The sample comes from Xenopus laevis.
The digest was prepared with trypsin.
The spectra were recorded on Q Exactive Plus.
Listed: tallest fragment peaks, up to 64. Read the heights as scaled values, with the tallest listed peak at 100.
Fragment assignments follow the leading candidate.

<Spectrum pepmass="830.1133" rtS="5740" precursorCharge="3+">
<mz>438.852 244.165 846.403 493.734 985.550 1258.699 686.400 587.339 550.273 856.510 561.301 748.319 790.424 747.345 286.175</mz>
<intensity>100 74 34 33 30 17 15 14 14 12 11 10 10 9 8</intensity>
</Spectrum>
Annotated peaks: 244.165 [y2]; 587.339 [y5]; 686.400 [y6]; 856.510 [y8]; 985.550 [y9]; 1258.699 [y12]; 286.175 [b3]; 747.345 [b8]; 846.403 [b9]
Peptide call: TALM[+15.9949]DAAGVASLLTTAEAVVTEIPK
Confidence in the match: 90%
PTMs: oxidation on M4
Intensity explained: 54%
Bonds covered: 9 of 24
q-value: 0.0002
Order not fixed by the main ion series: T1-L3, M4-G8, A10-L13, T14-A16, A18-V19, T21-I23, P24-K25